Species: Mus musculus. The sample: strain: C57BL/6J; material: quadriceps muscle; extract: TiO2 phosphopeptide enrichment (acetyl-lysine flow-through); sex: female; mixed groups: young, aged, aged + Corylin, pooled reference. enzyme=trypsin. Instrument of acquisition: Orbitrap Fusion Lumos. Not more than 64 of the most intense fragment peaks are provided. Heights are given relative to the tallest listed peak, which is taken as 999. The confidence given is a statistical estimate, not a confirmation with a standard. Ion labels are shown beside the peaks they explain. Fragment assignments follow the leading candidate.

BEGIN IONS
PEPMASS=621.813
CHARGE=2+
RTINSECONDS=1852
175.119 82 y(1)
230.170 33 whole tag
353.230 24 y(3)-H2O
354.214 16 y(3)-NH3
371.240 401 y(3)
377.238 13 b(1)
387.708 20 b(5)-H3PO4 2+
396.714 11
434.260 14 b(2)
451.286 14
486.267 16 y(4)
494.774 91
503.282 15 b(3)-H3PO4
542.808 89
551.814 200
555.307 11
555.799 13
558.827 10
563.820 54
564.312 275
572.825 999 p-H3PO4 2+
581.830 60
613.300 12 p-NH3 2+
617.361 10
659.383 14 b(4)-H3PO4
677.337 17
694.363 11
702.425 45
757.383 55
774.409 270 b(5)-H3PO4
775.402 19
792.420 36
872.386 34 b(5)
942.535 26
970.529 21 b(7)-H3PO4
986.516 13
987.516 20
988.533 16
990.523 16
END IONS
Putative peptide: (tmt)-FGS(ph)RDPVR, firm, 99%
Mods: a TMT 6/10/11-plex tag on the N-terminus and phosphorylation on S3
Calculated monoisotopic mass: 1241.6121 Da
Explained intensity: 64%
Bond coverage: 5 of 7
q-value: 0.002